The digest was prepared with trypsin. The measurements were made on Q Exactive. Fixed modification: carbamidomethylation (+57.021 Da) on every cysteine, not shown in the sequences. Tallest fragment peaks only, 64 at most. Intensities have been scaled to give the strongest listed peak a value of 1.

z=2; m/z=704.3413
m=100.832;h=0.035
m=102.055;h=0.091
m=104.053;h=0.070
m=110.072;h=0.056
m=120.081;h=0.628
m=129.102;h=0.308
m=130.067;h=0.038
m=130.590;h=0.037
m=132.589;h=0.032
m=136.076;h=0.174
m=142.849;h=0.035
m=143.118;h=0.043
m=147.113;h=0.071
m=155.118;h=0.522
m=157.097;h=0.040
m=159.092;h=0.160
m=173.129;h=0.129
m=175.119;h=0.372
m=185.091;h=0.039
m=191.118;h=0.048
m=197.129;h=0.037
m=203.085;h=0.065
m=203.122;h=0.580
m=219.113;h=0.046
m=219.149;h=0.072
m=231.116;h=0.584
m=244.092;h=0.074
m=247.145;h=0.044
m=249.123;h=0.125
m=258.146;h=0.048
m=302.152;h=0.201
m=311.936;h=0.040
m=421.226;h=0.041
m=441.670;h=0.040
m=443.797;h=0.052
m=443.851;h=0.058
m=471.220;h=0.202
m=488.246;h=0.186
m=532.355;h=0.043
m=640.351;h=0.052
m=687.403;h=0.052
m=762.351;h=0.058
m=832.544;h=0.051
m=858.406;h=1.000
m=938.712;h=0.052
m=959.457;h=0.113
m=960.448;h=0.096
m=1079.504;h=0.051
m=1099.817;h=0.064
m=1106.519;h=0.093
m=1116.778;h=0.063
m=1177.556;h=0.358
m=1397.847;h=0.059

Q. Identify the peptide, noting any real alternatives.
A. VMAFTPSWPSER [confident, 99%]

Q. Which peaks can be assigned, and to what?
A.
175.119 y(1)
488.246 y(4)
858.406 y(7)
959.457 y(8)
1106.519 y(9)
1177.556 y(10)
231.116 b(2)
302.152 b(3)
471.220 y(4)-17
203.122 a(2)
157.097 int PS-28
185.091 int PS
191.118 int AF-28
203.085 int MA
219.113 int AF
249.123 int FT
102.055 imm. E
104.053 imm. M
120.081 imm. F
159.092 imm. W

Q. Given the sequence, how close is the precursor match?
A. The deviation from the calculated m/z of 704.3399 is +2.0 ppm.

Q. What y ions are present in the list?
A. y1, y4, y7, y8, y9 and y10.

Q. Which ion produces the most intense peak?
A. The signal at m/z 858.406 corresponds to y(7), namely the last 7 residues (PSWPSER), charge 1+.

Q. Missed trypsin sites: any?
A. None present.